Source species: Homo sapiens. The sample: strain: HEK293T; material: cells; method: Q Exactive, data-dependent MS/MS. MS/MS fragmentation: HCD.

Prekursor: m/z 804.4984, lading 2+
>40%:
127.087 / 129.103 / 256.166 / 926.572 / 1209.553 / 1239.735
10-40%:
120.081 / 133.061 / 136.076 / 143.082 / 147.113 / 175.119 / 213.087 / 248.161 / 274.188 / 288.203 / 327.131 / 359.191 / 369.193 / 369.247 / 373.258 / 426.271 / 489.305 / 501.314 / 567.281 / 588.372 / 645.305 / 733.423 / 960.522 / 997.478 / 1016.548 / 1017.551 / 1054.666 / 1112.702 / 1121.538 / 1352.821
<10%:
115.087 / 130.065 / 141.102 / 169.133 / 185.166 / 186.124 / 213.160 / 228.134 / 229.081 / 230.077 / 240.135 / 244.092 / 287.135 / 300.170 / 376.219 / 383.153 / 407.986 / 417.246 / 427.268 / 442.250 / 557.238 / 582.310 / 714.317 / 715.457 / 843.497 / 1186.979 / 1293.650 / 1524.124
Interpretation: [+43.0058]-VIIGAGKPAAVVLQTK (high)
Modifications: carbamylation on the N-terminus
Elemental formula: C73H130N20O20
Backbone bonds with an ion: 11 of 15
From protein: Neutral alpha-glucosidase AB (GANAB, Q14697)
Location: 893-908
Taxon: Homo sapiens
Marked peaks:
115.087	a1
129.103	y1-H2O
143.082	b1
147.113	y1
240.135	internal PAA
248.161	y2
256.166	b2
359.191	y3-NH3
369.247	b3
376.219	y3
417.246	b9-NH3^2
426.271	b4
489.305	y4
588.372	y5
926.572	y9
1054.666	y10
1239.735	y13
1352.821	y14